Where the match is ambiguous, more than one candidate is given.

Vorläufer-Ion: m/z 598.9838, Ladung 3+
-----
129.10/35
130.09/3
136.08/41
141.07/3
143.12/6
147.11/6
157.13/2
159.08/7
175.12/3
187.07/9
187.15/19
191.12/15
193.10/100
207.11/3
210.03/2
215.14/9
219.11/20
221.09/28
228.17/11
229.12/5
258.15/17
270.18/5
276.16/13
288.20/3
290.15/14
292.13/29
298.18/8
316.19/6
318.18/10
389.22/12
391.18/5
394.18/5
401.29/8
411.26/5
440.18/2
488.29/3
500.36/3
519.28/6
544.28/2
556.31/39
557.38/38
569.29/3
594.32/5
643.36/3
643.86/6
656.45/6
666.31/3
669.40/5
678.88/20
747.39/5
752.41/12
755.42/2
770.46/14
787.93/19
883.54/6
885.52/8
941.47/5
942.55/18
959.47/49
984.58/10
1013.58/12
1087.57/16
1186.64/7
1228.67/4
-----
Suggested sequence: GYAFAVVKPDLDKDEK 0.99
Theoretical neutral mass: 1793.9200 Da; Precursor mass error: +5.3 ppm; Explained intensity: 65%; Bond coverage: 12 of 15; Species: Helicobacter pylori
Fragment assignments: 129.10 [y1-H2O] | 130.09 [y1-NH3] | 136.08 [imm Y] | 147.11 [y1] | 191.12 [internal AF-CO] | 193.10 [a2] | 219.11 [internal AF] | 221.09 [b2] | 228.17 [internal VK] | 229.12 [internal DL] | 258.15 [y2-H2O] | 270.18 [internal AVV] | 276.16 [y2] | 290.15 [internal AFA] | 292.13 [b3] | 318.18 [internal FAV] | 389.22 [internal AFAV] | 391.18 [y3] | 519.28 [y4] | 544.28 [y9²⁺] | 569.29 [internal PDLDK] | 643.36 [y11²⁺] | 678.88 [y12²⁺] | 747.39 [y6] | 752.41 [y13²⁺] | 787.93 [y14²⁺] | 941.47 [y8-H2O] | 959.47 [y8] | 1087.57 [y9] | 1186.64 [y10]

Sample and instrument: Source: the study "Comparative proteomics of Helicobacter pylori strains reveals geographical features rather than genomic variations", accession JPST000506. Experimental condition: organism: Helicobacter pylori. For digestion, trypsin was used.